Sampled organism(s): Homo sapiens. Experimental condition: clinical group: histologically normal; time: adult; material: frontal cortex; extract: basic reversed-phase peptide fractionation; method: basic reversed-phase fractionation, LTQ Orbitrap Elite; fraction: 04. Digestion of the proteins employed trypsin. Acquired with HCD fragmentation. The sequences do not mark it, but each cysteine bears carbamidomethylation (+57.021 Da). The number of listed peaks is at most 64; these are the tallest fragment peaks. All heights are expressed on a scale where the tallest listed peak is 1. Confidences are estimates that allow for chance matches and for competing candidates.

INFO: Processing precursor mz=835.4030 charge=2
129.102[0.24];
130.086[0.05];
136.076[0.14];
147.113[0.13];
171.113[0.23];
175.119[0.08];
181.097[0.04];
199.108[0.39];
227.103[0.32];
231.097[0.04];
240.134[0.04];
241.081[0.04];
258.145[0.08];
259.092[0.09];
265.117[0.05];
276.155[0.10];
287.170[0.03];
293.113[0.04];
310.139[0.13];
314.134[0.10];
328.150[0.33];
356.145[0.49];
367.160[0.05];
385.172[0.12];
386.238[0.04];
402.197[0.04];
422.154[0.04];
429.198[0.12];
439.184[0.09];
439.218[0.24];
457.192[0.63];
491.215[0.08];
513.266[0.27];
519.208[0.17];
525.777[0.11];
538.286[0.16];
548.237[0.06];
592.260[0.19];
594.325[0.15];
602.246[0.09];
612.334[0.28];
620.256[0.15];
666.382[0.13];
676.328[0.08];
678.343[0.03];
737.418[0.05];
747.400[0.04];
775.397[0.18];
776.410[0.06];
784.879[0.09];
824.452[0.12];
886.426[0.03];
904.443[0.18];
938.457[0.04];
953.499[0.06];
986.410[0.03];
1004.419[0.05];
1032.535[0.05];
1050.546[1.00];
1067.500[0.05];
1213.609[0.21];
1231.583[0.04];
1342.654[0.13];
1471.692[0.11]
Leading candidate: TPEEYPESAKVYEK
P(correct): 99%
Other candidates: none
Mods: none; Chemical formula: C75H112N16O27; Matched intensity: 87%; Bond coverage: 13 of 13; Observed mass: 1668.791 Da; Stretches of unproven order: none
Assigned peaks: 147.113 (y1); 276.155 (y2); 439.218 (y3); 538.286 (y4); 666.382 (y5); 737.418 (y6); 824.452 (y7); 953.499 (y8); 1050.546 (y9); 525.777 (y9^2+); 1213.609 (y10); 1342.654 (y11); 1471.692 (y12); 784.879 (y13^2+); 199.108 (b2); 328.150 (b3); 457.192 (b4); 620.256 (b5); 1004.419 (b9); 1231.583 (b11); 129.102 (y1-H2O); 130.086 (y1-NH3); 258.145 (y2-H2O); 1032.535 (y9-H2O); 181.097 (b2-H2O); 310.139 (b3-H2O); 439.184 (b4-H2O); 602.246 (b5-H2O); 986.410 (b9-H2O); 171.113 (a2); 429.198 (a4); 592.260 (a5); 227.103 (internal PE); 231.097 (internal EE-CO); 241.081 (internal EE-H2O); 259.092 (internal EE); 265.117 (internal EY-CO); 287.170 (internal SAK); 293.113 (internal EY); 314.134 (internal PES); 356.145 (internal PEE); 385.172 (internal PESA); 386.238 (internal SAKV); 422.154 (internal EEY); 513.266 (internal PESAK); 519.208 (internal PEEY); 612.334 (internal PESAKV); 136.076 (immonium Y)